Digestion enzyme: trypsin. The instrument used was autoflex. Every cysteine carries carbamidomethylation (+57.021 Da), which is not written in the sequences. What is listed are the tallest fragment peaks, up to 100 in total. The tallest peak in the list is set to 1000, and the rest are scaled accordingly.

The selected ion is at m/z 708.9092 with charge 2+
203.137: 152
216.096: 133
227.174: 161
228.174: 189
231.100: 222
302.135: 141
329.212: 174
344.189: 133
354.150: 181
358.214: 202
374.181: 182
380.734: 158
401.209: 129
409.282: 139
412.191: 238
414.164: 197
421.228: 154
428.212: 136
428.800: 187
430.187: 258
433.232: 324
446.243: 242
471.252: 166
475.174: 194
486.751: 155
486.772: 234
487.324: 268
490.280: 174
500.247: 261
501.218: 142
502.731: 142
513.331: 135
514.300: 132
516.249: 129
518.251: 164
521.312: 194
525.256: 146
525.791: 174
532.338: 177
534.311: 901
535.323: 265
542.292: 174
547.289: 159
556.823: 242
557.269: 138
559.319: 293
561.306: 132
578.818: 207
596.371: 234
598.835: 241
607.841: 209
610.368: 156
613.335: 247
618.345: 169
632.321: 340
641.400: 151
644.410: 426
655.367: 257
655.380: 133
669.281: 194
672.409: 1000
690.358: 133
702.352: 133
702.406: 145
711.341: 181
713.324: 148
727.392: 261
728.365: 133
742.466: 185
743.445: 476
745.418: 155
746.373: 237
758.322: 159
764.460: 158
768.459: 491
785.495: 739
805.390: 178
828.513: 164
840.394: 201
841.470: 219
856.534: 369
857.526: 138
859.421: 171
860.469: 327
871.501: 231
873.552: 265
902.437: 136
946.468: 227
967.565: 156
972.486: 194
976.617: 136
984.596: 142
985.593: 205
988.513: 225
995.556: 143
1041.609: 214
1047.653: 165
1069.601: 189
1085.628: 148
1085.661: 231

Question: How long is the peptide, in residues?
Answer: Peptide length = 13 residues.

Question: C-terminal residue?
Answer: Leucine or isoleucine, i.e. L/I.

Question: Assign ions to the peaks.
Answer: y2 +AL (203.137), y4 +TE (433.232), y6 +AQ (632.321), y7 +L (745.418), b2 +IL (227.174), b6 (672.409), b7 +L (785.495), b8 +A (856.534), b9 +Q (984.596), b10 +T (1085.628), y7-H2O (727.392), y9-H2O (988.513), b6-NH3 (655.380), b7-NH3 (768.459), b9-NH3 (967.565), a6 (644.410), internal TEA (302.135), internal LANF (446.243)

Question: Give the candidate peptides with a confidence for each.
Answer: ILLANFLAQTEAL - 0.99

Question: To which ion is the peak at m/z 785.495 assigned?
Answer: Peak at m/z 785.495, assigned b7: the first 7 residues (ILLANFL), charge 1+.